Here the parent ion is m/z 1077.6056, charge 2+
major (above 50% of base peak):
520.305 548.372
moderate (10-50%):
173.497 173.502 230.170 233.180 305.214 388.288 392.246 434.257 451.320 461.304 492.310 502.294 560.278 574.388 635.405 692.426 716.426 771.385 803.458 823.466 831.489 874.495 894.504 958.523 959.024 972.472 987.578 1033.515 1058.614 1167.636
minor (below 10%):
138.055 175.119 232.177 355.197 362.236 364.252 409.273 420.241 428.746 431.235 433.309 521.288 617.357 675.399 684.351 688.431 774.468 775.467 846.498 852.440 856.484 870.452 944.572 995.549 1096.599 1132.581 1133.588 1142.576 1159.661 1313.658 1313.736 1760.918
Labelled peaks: [(451.32, "y1 +K(tmtpro)"), (548.37, "y2 +P"), (635.41, "y3 +S"), (692.43, "y4 +G"), (823.47, "y5 +M"), (894.50, "y6 +A"), (995.55, "y7 +T"), (1096.60, "y8 +T"), (1167.64, "y9 +A"), (392.25, "b1 +(tmtpro)-S"), (520.31, "b2 +Q"), (617.36, "b3 +P"), (716.43, "b4 +V"), (803.46, "b5 +S"), (874.50, "b6 +A"), (987.58, "b7 +I"), (1058.61, "b8 +A"), (1159.66, "b9 +T"), (433.31, "y1-H2O"), (675.40, "y4-NH3"), (502.29, "b2-H2O"), (856.48, "b6-H2O"), (1313.74, "b11-H2O"), (364.25, "a1"), (492.31, "a2"), (688.43, "a4"), (775.47, "a5"), (846.50, "a6"), (355.20, "internal PVSA"), (305.21, "tag ion")]
Interpretation: (tmtpro)-SQPVSAIATTAMGSPK(tmtpro) (99%)
PTMs: a TMTpro tag on the N-terminus and a TMTpro tag on K16; Calculated monoisotopic mass: 2153.2011 Da; Bonds covered: 15 of 15; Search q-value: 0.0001; Residues the ladder does not order: none

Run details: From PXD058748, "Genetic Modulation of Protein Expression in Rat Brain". Organism of origin: Rattus norvegicus. Sample details: material: whole brain. Digestion was done with trypsin. The measurements used Orbitrap Fusion as the mass spectrometer and HCD for fragmentation.